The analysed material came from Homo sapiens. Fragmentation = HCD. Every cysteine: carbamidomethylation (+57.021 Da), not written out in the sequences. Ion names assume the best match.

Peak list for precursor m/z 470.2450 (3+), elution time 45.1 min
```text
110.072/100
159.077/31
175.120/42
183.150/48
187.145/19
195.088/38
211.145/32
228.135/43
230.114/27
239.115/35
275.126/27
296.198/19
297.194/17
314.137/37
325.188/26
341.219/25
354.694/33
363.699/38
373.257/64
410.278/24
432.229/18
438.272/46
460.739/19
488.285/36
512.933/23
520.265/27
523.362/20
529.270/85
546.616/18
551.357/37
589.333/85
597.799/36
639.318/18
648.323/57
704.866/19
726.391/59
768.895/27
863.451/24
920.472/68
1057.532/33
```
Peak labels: imm(H) at 110.07, y1 at 175.12, a2 at 187.15, internal-HG at 195.09, internal-TH at 239.12, internal-HH at 275.13, y6-H2O++ at 354.69, y6++ at 363.70, y3 at 373.26, y7++ at 432.23, y8++ at 460.74, y4 at 488.29, y9-H2O++ at 520.27, y9++ at 529.27, y5 at 589.33, y10++ at 597.80, y11-H2O++ at 639.32, y11++ at 648.32, prec++ at 704.87, y6 at 726.39, y7 at 863.45, y8 at 920.47, y9 at 1057.53
Match: ITHHGHHTDVVR [99%]
Mods: none; Formula: C60H93N23O17; Calculated monoisotopic mass: 1407.7120 Da; Error: +0.8 ppm; Source protein: Armadillo repeat-containing protein 6 (ARMC6, Q6NXE6); Protein positions: 229-240